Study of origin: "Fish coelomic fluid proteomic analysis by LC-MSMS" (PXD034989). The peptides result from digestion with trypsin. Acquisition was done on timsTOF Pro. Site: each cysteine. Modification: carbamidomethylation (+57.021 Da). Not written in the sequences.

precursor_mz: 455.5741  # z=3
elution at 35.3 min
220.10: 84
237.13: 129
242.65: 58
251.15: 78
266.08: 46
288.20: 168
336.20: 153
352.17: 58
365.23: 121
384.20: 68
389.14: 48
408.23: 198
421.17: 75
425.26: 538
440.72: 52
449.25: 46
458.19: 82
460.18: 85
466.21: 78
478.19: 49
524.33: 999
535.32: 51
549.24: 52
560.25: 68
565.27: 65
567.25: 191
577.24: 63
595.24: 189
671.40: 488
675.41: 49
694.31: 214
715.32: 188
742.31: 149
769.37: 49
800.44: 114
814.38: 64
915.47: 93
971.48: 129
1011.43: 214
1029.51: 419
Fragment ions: 524.33: y4, 425.26: y3, 671.40: y5, 1029.51: y9, 694.31: b7, 408.23: y3-17, 288.20: y2, 336.20: b3, 237.13: b2, 800.44: y6, 915.47: y7, 251.15: int(HL), 565.27: b6
Best match: VHVGGDEFVHLR
Conf.: 99%
Other contenders: -
Molecular formula: C61H93N19O17
Calculated mass: 1363.6997 Da
Error: +0.6 ppm
Share of listed intensity explained: 60%
Neutral mass: 1363.700 Da